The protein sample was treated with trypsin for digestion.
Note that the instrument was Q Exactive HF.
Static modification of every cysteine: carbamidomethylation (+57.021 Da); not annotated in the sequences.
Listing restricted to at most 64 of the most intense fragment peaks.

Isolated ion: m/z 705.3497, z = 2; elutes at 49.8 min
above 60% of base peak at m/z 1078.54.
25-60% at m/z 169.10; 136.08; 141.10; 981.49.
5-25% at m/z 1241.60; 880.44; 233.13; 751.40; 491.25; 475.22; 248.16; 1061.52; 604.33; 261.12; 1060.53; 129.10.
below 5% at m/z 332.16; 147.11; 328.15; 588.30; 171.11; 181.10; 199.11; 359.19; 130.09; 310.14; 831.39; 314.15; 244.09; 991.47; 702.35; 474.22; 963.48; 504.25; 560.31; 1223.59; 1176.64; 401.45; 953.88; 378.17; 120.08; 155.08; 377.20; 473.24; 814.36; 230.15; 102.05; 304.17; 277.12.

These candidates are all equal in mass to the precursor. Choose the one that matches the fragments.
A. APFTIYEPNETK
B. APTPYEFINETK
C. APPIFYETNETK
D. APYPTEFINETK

Result: D, APYPTEFINETK. The b and y ion matches total 7 for A, 9 for B, 6 for C and 12 for D.

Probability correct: 0.99
Interpreted peaks:
y1 147.11
y2 248.16
y3 377.20
y4 491.25
y5 604.33
y6 751.40
y7 880.44
y8 981.49
y9 1078.54
y10 1241.60
b2 169.10
b3 332.16
y1-H2O 129.10
y1-NH3 130.09
y2-H2O 230.15
y3-H2O 359.19
y4-H2O 473.24
y4-NH3 474.22
y8-H2O 963.48
y9-H2O 1060.53
y9-NH3 1061.52
y10-H2O 1223.59
b3-H2O 314.15
a2 141.10
a3 304.17
internal PT-CO 171.11
internal PT-H2O 181.10
internal PT 199.11
internal PY-CO 233.13
internal NE 244.09
internal PY 261.12
internal EF 277.12
internal PTE-H2O 310.14
internal PTE 328.15
internal TEF 378.17
internal PTEF 475.22
internal EFIN 504.25
internal PTEFI 588.30
internal PTEFIN 702.35
imm. E 102.05
imm. F 120.08
imm. Y 136.08